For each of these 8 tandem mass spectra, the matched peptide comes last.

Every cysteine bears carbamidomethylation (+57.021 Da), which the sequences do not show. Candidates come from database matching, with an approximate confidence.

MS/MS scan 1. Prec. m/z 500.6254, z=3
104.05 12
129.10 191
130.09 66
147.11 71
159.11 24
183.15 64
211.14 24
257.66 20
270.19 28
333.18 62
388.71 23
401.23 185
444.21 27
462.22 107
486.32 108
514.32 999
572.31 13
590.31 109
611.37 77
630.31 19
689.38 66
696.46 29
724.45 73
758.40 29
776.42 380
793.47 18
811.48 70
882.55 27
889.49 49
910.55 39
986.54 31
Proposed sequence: RIMLPISVKEGEK (confidence 99%)
Precursor mass error: +0.2 ppm
Stretches of unproven order: R1-I2, G11-E12
Peaks accounted for: b4 514.32, y7 776.42, y1-H2O 129.10, b3 401.23, y5 590.31, a4 486.32, y4 462.22, b5 611.37, b6 724.45, y1 147.11, b7 811.48, y1-NH3 130.09, y6 689.38, LP-CO internal 183.15, y3 333.18, y8 889.49, b8 910.55, y9 986.54, y7-H2O 758.40, a6 696.46, b2 270.19, y4-H2O 444.21, a8 882.55, LP internal 211.14, y7++ 388.71, b4++ 257.66, b7-H2O 793.47, y5-H2O 572.31, M immonium 104.05

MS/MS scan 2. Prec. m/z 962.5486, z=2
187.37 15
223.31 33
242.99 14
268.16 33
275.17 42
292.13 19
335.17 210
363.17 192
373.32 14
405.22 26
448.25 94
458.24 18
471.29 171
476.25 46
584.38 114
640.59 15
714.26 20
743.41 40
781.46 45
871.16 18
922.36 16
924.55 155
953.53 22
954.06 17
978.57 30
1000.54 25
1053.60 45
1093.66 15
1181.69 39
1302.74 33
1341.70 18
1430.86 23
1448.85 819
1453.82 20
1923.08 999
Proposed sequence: ASGFLPGIKEPKDLPVGAK (confidence 90%)
Precursor mass error: -0.2 ppm
Stretches of unproven order: A1-F4, P6-I8, P11-D13, P15-V16, G17-K19
Peaks accounted for: y14 1448.85, a4 335.17, b4 363.17, y5 471.29, y9 924.55, y6 584.38, a5 448.25, b5 476.25, y10 1053.60, y15++ 781.46, y3 275.17, b8 743.41, y11 1181.69, LPG internal 268.16, SGFL internal 405.22, b10 1000.54, precursor-H2O++ 953.53, b14 1453.82, SGF internal 292.13, b5-H2O 458.24

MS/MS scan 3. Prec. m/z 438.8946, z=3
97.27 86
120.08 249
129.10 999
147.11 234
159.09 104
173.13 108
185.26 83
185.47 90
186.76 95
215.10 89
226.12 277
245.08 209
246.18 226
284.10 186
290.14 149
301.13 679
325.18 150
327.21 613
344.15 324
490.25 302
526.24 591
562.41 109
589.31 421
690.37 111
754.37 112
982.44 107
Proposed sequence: YHPQVTVDEVK (confidence 99%)
Precursor mass error: +0.3 ppm
Stretches of unproven order: Y1-H2, P3-Q4, D8-E9
Peaks accounted for: y1-H2O 129.10, b2 301.13, b4 526.24, y5 589.31, VDE internal 344.15, y4 490.25, y1 147.11, y2 246.18, PQV internal 325.18, y6 690.37

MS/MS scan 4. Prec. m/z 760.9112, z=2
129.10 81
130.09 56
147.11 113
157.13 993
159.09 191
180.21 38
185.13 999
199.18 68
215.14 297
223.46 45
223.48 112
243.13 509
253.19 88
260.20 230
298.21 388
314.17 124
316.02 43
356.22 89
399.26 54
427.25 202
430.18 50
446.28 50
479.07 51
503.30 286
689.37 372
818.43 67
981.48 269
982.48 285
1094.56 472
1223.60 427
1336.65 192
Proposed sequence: ALIELYEWGWIK (confidence 99%)
Precursor mass error: +0.2 ppm
Stretches of unproven order: A1-L2
Peaks accounted for: b2 185.13, a2 157.13, IE internal 243.13, y8 1094.56, y9 1223.60, b3 298.21, y5 689.37, IE-CO internal 215.14, y4 503.30, y7 13C 982.48, y7 981.48, y2 260.20, b4 427.25, W immonium 159.09, y1 147.11, LIE internal 356.22, y1-H2O 129.10, y6 818.43, y1-NH3 130.09, a4 399.26, WGW internal 430.18, y3 446.28

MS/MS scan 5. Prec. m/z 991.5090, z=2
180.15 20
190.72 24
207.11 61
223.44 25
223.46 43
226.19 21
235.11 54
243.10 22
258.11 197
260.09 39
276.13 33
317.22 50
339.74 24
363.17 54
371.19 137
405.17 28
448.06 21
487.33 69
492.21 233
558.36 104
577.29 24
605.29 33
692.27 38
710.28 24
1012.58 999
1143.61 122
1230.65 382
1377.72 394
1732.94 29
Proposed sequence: SFQELFSMPANTAAGLGLK (confidence 99%)
Precursor mass error: +2.8 ppm
Stretches of unproven order: S1-F2, P9-A13, G15-L16, G17-K19
Peaks accounted for: y11 1012.58, y14 1377.72, y13 1230.65, b4 492.21, QE internal 258.11, QEL internal 371.19, y12 1143.61, y6 558.36, y5 487.33, a2 207.11, b3 363.17, b2 235.11, y3 317.22, FQ internal 276.13, b5 605.29, FQE internal 405.17

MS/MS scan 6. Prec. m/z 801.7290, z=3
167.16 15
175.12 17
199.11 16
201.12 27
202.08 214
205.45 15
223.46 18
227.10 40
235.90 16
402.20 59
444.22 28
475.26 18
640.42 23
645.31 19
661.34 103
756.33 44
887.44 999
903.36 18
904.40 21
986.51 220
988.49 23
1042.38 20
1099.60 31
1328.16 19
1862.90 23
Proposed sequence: SNISPCGLAEQFIVPEWNVSR (confidence 90%)
Precursor mass error: -1.5 ppm
Stretches of unproven order: S1-N2, I3-S4, P5-F12, P15-E16, N18-S20
Peaks accounted for: y7 887.44, y8 986.51, b2 202.08, y5 661.34, b4 402.20, PE internal 227.10, y9 1099.60, y7++ 444.22, IS internal 201.12, y4 475.26, y1 175.12, PE-CO internal 199.11

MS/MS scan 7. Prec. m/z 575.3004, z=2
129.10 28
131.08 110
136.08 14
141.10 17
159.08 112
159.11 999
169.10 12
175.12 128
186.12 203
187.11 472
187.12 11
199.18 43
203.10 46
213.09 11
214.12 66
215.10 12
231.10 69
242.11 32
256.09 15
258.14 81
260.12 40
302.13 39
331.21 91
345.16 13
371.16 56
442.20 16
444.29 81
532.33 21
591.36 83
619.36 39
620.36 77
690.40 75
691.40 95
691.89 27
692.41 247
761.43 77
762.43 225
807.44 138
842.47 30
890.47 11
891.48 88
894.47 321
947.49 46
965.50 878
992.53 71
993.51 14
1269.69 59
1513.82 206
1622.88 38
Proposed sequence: SATEAASMILR (confidence 90%)
Precursor mass error: +0.3 ppm
Stretches of unproven order: S1-A2, M8-L10
Peaks accounted for: y1 175.12, b2 159.08, a2 131.08, y7 761.43, y6 690.40, b4-H2O 371.16, b3 260.12, y5 619.36, b3-H2O 242.11, y4 532.33, b5-H2O 442.20, y8 890.47

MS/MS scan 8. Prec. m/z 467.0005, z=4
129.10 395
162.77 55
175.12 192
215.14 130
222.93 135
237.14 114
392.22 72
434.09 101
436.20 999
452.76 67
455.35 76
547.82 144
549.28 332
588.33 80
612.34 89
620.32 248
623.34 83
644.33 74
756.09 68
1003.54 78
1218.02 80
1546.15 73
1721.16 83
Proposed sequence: KNPDRIHALEAALCTR (confidence 90%)
Precursor mass error: -0.5 ppm
Stretches of unproven order: K1-E10, C14-T15
Peaks accounted for: y3 436.20, y4 549.28, y5 620.32, y1 175.12, b11++ 623.34, b10+++ 392.22

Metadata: Taxon: Nitrososphaera viennensis EN76. Digestion was done with trypsin. What were the spectra measured on? Q Exactive Plus. Note that fragments of known charge are reported as if singly charged.